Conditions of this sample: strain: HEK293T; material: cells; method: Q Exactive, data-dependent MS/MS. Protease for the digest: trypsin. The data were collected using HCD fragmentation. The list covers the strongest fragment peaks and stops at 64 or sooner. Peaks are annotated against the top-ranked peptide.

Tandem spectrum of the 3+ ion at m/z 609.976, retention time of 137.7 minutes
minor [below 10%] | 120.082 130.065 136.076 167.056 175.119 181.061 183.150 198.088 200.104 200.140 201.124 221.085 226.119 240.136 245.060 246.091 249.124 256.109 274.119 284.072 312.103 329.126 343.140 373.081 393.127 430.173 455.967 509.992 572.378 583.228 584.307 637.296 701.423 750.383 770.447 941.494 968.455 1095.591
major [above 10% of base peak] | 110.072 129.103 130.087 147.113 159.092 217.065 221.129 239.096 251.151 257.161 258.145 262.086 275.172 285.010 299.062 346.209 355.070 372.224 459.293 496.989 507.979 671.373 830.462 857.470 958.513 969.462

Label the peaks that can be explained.
y1+ (147.11), y2+ (275.17), y3+ (346.21), y4+ (459.29), y5+ (572.38), y6+ (701.42), y7+ (830.46), y8+ (958.51), b2+ (262.09), b3+ (393.13), y1-H2O+ (129.10), y1-NH3+ (130.09), y2-H2O+ (257.16), y2-NH3+ (258.15), y8-NH3+ (941.49), b2-CH4SO+ (198.09), b2-NH3+ (245.06), b3-CH4SO+ (329.13), imm H (110.07)

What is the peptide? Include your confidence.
{"M(ox)NMNILHQEELIAQK": 0.90, "MNM(ox)NILHQEELIAQK": 0.10}

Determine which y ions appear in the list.
y1, y2, y3, y4, y5, y6, y7 and y8.

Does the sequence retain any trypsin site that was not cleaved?
There are none.